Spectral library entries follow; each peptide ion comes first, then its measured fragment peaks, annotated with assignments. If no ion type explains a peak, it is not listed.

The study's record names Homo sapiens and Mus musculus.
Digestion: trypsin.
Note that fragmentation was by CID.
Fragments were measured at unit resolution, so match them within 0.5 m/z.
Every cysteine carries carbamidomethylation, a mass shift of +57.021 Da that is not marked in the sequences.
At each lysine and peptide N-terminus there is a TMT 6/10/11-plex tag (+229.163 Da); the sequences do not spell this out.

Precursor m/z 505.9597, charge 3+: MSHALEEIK
293.26 : 41 [b3++]
328.85 : 80 [b4++]
376.17 : 86 [y1+]
377.06 : 15 [y1+ iso1]
385.23 : 56 [b5++]
448.24 : 6 [b2+]
449.75 : 87 [b6++]
489.21 : 56 [y2+]
490.17 : 21 [y2+ iso1]
499.96 : 55 [precursor-H2O+++]
514.25 : 100 [b7++]
570.90 : 57 [b8++]
585.18 : 19 [b3+]
586.25 : 5 [b3+ iso1]
618.27 : 39 [y3+]
619.36 : 8 [y3+ iso1]
656.15 : 21 [b4+]
657.34 : 5 [b4+ iso1]
769.28 : 6 [b5+]
860.42 : 9 [y5+]
Confidence: 99%

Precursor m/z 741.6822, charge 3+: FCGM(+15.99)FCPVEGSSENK
376.17 : 79 [y1+]
425.84 : 15 [y6++]
490.17 : 93 [y2+]
588.33 : 34 [y9++]
619.24 : 38 [y3+]
622.84 : 67 [b8++]
687.76 : 40 [b9++]
706.12 : 18 [y4+]
716.09 : 31 [b10++]
802.62 : 31 [b12++]
832.37 : 17 [y6-H2O+]
850.37 : 46 [y6+]
851.50 : 22 [y6+ iso1]
858.19 : 21 [b13-H2O++]
888.34 : 19 [b5+]
889.40 : 12 [b5+ iso1]
924.66 : 12 [b14++]
979.23 : 27 [y7+]
1048.20 : 100 [b6+]
1049.31 : 45 [b6+ iso1]
1175.46 : 11 [y9+]
1244.29 : 30 [b8+]
1245.33 : 14 [b8+ iso1]
Confidence: 99%

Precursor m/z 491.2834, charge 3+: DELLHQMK
345.13 : 8 [b1+]
376.15 : 37 [y1+]
377.25 : 6 [y1+ iso1]
386.79 : 33 [y4++]
419.18 : 44 [b5++]
483.17 : 61 [b6++]
485.52 : 100 [precursor-H2O+++]
499.67 : 5 [y6++]
507.10 : 53 [y2+]
508.22 : 11 [y2+ iso1]
549.16 : 20 [b7++]
564.43 : 13 [y7++]
587.09 : 15 [b3+]
635.25 : 47 [y3+]
636.30 : 9 [y3+ iso1]
700.32 : 56 [b4+]
701.41 : 14 [b4+ iso1]
837.36 : 11 [b5+]
838.46 : 3 [b5+ iso1]
Confidence: 99%